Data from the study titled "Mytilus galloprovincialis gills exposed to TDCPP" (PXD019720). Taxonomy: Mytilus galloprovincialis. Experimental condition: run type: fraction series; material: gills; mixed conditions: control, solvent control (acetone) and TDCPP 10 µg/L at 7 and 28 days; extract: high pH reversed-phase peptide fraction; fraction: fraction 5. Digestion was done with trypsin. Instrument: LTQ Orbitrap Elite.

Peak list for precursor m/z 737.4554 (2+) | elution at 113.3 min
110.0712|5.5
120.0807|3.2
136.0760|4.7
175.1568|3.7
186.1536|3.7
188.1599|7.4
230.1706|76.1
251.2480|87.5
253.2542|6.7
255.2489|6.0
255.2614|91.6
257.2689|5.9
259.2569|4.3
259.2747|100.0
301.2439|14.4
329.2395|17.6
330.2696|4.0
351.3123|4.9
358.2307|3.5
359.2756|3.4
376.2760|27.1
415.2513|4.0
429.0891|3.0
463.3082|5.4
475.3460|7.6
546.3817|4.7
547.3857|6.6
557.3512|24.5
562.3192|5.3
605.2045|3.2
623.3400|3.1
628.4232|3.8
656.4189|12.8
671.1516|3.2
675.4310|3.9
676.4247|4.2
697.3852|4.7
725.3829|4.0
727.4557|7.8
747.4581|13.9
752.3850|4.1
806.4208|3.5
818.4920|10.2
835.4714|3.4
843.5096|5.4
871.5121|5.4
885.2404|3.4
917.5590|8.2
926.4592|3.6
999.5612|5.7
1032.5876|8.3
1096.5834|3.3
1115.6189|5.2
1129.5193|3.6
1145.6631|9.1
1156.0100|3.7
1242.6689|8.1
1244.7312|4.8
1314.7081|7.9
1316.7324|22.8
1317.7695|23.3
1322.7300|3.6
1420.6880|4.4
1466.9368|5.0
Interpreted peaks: y1 +K(+229.16) (376.2760), y2 +V (475.3460), y5 +GSQ (747.4581), y6 +A (818.4920), y7 +V (917.5590), y8 +D (1032.5876), y9 +L (1145.6631), b1 +(+229.16)-V (329.2395), b3 +LD (557.3512), b4 +V (656.4189), b5 +A (727.4557), b7 +GS (871.5121), b8 +Q (999.5612), a1 (301.2439), a4 (628.4232), a7 (843.5096), intact tag (230.1706)
Candidate: (+229.16)-VLDVAGSQVK(+229.16) (high)
Formula: C60[13C]8H118N14[15N]2O19
Theoretical neutral mass: 1472.8968 Da
Precursor mass error: -0.4 ppm
Share of listed intensity explained: 33%
Bond coverage: 8 of 9
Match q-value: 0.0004
Source protein: Beta-catenin-interacting ICAT domain-containing protein (MGAL_10B081419, A0A8B6BRH7)
Organism: Mytilus galloprovincialis
Precursor neutral mass: 1472.896 Da
Order not shown by the fragments: G6-S7